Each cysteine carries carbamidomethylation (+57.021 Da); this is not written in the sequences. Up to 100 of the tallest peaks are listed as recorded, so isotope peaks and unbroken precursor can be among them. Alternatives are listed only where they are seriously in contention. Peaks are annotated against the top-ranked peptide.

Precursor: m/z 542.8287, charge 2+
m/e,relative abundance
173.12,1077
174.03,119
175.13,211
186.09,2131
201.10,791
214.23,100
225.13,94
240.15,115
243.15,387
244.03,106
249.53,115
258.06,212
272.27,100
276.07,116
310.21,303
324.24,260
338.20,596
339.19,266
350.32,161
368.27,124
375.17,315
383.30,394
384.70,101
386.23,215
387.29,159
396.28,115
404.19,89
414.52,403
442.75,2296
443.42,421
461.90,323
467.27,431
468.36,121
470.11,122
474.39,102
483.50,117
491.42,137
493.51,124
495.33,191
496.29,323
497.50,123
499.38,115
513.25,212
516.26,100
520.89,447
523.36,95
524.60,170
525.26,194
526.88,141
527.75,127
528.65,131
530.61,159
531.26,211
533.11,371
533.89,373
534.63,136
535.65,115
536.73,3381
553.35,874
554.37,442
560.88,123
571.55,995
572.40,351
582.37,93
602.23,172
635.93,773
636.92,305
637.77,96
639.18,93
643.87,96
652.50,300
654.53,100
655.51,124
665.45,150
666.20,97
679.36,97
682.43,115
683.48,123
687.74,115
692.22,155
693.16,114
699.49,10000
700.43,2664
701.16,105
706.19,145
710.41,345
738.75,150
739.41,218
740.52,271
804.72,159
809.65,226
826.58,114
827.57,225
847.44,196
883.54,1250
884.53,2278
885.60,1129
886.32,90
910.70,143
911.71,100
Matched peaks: 175.13: y1 +R, 375.17: y3 +VT, 699.49: y6 +PQV, 827.57: y7 +K, 884.53: y8 +G, 442.75: y8^2, 201.10: b2 +TV, 386.23: b4 +GK, 710.41: b7 +PQV, 173.12: a2, 533.89: p-H2O^2, 700.43: y6 isotope, 885.60: y8 isotope
Candidate sequences:
- TVGKPQVVTR (prob. 0.99)
Modifications: none; Formula: C47H85N15O14; Monoisotopic mass: 1083.6400 Da; Mass error: +2.6 ppm; Share of listed intensity explained: 47%; Backbone bonds with an ion: 5 of 9; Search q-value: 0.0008; Protein: Large ribosomal subunit assembly factor BipA (bipA, U1FAX6); Residues: 395-404; Species: Cutibacterium granulosum; Stretches of unproven order: T1-V2, P5-V7, V8-T9

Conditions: The sample was obtained from Cutibacterium granulosum DSM 20700. Digested with trypsin. Acquisition details: instrument Orbitrap Fusion Lumos, fragmentation CID. MS2 resolution: low (0.5 m/z tolerance).